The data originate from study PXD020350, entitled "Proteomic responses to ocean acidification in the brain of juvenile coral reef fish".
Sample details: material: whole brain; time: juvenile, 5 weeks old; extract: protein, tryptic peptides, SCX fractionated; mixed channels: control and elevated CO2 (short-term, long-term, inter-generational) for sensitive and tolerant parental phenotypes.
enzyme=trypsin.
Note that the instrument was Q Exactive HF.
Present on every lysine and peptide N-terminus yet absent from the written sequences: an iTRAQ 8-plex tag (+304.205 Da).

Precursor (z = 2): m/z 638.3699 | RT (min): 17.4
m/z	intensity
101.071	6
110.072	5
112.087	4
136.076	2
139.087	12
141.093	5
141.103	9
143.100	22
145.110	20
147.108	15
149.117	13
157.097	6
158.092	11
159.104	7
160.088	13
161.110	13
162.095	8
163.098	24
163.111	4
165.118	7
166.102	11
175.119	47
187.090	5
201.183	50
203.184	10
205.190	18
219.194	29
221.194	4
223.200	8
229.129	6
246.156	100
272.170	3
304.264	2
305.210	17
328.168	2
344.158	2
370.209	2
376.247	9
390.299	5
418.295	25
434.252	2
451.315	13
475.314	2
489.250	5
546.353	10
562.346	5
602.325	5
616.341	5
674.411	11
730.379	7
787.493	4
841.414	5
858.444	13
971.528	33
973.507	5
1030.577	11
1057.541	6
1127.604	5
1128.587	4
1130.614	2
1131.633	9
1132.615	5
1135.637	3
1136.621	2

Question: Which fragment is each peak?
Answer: imm. Q 101.071; imm. R-NH3 112.087; y1-NH3 158.092; y1 175.119; y2-NH3 229.129; y2 246.156; tag ion 305.210; y3-NH3 344.158; internal-QQI 370.209; a1 390.299; b1 418.295; b2 546.353; y5 602.325; b3 674.411; y6 730.379; b4 787.493; y7-NH3 841.414; y7 858.444; b6 1030.577

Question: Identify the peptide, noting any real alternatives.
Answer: LQQIQDAR
Reliability: high
Lower-ranked matches: -

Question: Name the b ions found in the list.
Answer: b1, b2, b3, b4 and b6.

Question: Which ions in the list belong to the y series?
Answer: y1, y2, y5, y6 and y7.

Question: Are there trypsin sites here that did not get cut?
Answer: No missed sites.

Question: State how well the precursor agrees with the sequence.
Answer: Expected m/z 638.3698; deviation +0.2 ppm.